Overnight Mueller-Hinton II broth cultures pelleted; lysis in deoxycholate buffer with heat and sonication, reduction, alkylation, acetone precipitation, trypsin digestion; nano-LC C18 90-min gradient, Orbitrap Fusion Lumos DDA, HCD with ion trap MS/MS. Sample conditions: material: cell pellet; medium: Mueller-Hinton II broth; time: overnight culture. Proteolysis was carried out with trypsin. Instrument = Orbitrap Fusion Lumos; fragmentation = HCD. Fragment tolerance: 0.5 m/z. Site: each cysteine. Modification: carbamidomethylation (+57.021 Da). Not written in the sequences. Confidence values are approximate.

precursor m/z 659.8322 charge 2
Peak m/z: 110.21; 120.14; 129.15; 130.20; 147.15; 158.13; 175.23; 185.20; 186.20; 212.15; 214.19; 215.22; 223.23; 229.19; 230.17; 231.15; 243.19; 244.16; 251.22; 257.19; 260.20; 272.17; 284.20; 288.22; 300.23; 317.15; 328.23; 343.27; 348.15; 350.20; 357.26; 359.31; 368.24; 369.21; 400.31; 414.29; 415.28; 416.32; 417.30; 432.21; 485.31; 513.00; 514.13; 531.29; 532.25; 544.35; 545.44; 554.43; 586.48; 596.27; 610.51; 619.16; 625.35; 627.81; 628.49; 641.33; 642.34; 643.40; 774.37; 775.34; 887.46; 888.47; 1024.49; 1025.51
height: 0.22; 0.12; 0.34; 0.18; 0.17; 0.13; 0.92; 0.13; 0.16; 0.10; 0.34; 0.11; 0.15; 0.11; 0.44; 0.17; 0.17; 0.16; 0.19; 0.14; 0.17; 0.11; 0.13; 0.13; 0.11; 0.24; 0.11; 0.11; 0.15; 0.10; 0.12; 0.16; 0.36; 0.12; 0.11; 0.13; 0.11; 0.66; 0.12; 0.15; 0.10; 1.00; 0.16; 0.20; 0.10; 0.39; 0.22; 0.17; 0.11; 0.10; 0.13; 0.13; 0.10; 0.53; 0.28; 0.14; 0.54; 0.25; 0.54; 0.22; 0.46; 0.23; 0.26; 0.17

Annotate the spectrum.
imm. H at 110.21 | y1-NH3 at 158.13 | y1 at 175.23 | y2 at 288.22 | y3 at 359.31 | b3-H2O at 414.29 | y4 at 416.32 | y4 iso1 at 417.30 | b3 at 432.21 | y9++ at 513.00 | y5 at 531.29 | y10++ at 586.48 | y6-H2O at 641.33 | b5-H2O or y6-NH3 at 642.34 | y7 at 774.37 | y7 iso1 at 775.34 | y8 at 887.46 | y8 iso1 at 888.47 | y9 at 1024.49 | y9 iso1 at 1025.51

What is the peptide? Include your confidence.
FM(ox)HLDKDGAIR
Probability correct: 99%

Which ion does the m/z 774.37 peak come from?
The signal at m/z 774.37 corresponds to y7, namely the last 7 residues (DKDGAIR), charge 1+.

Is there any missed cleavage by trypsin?
1, on the C-terminal side of K6.

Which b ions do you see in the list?
b3.

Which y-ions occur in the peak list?
y1, y2, y3, y4, y5, y7, y8, y9 and y10.